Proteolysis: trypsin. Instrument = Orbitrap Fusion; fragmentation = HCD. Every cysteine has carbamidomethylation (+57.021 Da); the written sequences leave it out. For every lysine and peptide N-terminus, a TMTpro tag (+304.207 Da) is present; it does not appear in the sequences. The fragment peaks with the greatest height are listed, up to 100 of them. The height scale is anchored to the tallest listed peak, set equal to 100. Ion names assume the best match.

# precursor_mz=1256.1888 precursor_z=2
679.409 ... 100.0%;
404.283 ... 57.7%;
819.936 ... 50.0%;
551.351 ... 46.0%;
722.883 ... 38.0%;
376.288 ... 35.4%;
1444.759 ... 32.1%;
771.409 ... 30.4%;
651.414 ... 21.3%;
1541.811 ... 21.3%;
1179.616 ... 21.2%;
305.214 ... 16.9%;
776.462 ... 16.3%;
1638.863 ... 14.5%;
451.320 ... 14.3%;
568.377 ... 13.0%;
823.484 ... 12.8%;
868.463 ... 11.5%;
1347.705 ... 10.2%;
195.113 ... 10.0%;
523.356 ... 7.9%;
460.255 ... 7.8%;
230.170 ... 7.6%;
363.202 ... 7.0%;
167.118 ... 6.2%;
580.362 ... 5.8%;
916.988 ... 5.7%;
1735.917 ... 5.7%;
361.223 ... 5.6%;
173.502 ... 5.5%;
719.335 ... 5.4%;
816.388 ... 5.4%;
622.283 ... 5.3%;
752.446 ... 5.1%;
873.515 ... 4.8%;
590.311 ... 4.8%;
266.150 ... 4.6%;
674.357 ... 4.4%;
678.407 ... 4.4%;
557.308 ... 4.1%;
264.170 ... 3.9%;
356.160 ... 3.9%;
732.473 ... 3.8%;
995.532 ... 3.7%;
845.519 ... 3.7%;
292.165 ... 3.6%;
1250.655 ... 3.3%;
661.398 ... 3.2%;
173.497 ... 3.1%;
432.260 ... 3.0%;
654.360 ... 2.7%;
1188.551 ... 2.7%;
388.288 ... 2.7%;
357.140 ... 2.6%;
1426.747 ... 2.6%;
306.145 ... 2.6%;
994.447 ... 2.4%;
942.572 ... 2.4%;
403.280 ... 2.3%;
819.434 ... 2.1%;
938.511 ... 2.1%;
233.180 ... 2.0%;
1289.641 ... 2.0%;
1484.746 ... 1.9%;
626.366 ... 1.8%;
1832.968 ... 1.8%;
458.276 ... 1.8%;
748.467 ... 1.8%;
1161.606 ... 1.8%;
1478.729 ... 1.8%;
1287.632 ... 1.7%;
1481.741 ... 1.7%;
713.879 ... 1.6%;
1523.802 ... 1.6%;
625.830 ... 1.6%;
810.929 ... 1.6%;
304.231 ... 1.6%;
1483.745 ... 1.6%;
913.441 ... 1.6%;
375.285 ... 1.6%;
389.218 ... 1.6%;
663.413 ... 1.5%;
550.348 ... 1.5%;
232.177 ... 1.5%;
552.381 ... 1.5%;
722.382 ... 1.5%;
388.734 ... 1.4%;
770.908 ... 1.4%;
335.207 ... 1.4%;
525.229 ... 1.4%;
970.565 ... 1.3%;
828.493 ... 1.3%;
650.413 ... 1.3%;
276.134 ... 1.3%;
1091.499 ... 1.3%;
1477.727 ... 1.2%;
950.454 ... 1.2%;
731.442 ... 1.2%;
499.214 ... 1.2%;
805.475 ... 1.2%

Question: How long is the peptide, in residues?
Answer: A total of 19 residues.

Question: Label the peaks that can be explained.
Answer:
* 451.320 = y1
* 580.362 = y2
* 752.446 = y4
* 823.484 = y5
* 938.511 = y6
* 995.532 = y7
* 1179.616 = y9
* 590.311 = y9++
* 1250.655 = y10
* 625.830 = y10++
* 1347.705 = y11
* 674.357 = y11++
* 1444.759 = y12
* 722.883 = y12++
* 1541.811 = y13
* 771.409 = y13++
* 1638.863 = y14
* 819.936 = y14++
* 1735.917 = y15
* 868.463 = y15++
* 1832.968 = y16
* 916.988 = y16++
* 404.283 = b1
* 551.351 = b2
* 679.409 = b3
* 776.462 = b4
* 873.515 = b5
* 970.565 = b6
* 805.475 = y5-H2O
* 1161.606 = y9-H2O
* 1426.747 = y12-H2O
* 713.879 = y12-H2O++
* 1523.802 = y13-H2O
* 810.929 = y14-H2O++
* 661.398 = b3-H2O
* 376.288 = a1
* 523.356 = a2
* 651.414 = a3
* 748.467 = a4
* 845.519 = a5
* 942.572 = a6
* 167.118 = internal PP-CO
* 195.113 = internal PP
* 266.150 = internal PPA
* 276.134 = internal FQ
* 292.165 = internal PPP
* 357.140 = internal PSGD
* 363.202 = internal PPPA
* 389.218 = internal PPPP
* 460.255 = internal PPPPA
* 499.214 = internal PSGDAA
* 525.229 = internal PAPSGD
* 557.308 = internal PPPPPA
* 305.214 = whole tag

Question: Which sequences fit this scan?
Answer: {"VFQPPPPPPAPSGDAATEK": "99%"}